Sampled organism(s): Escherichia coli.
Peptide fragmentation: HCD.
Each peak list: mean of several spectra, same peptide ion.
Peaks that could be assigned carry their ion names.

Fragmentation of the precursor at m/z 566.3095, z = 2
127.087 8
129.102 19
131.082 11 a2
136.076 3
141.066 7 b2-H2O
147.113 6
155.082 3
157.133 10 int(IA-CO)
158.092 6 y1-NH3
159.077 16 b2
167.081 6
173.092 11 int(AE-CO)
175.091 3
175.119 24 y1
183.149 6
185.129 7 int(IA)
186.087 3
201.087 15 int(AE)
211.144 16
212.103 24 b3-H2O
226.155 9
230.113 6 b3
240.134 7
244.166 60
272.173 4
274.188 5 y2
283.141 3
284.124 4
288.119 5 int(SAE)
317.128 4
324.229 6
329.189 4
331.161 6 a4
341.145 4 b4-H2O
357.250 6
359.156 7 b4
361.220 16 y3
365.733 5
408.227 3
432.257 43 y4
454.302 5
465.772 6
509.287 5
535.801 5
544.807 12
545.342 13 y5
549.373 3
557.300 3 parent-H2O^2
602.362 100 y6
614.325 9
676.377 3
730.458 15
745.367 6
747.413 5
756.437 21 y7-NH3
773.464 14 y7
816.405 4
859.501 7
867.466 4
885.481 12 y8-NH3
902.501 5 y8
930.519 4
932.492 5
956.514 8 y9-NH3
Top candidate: ASAEK(+43.01)GIASVR - high, 99%
Mods: carbamylation on K5 | Theoretical neutral mass: 1130.6044 Da | Bonds covered: 9 of 10